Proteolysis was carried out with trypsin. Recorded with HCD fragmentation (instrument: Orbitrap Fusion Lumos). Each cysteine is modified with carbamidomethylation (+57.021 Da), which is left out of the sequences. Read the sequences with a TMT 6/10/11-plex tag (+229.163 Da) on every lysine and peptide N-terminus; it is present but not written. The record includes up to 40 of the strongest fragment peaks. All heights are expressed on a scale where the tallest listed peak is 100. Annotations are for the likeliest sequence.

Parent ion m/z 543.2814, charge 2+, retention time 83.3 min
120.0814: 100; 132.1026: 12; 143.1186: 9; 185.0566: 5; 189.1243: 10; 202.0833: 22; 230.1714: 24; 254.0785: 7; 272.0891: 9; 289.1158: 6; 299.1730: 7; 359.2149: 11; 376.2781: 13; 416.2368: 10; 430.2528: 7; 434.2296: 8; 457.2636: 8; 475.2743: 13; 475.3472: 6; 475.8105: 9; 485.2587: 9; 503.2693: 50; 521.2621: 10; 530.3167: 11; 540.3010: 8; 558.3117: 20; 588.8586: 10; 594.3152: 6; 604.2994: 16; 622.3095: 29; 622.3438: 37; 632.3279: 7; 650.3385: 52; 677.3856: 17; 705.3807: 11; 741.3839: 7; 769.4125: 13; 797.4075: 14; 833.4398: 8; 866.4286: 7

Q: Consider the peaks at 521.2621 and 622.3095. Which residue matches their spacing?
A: A gap of 101.0474 fits threonine (T), residue mass 101.0477.

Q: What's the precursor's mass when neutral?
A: Computed: 1084.548 Da. Method: (m/z − 1.00728) × 2.

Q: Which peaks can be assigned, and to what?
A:
- 132.1026: y1+ +L
- 189.1243: y2+ +G
- 434.2296: b2+ +M[+15.9949]G
- 521.2621: b3+ +S
- 622.3095: b4+ +T
- 299.1730: y3-H2O+
- 457.2636: b3-CH4SO+
- 558.3117: b4-CH4SO+
- 604.2994: b4-H2O+
- 705.3807: b5-CH4SO+
- 833.4398: b6-CH4SO+
- 594.3152: a4+
- 120.0814: imm. F
- 230.1714: whole tag

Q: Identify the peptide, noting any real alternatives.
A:
1) M[+15.9949]GSTFQGL (prob. 99%)

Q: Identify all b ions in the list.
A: b2, b3 and b4.

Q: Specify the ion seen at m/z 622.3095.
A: m/z 622.3095 corresponds to b4+, i.e. the first 4 residues (MGST), charge 1+.

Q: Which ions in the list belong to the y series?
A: y1 and y2.

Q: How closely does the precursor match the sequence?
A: The m/z should be 543.2786 in theory, so the error is +5.2 ppm.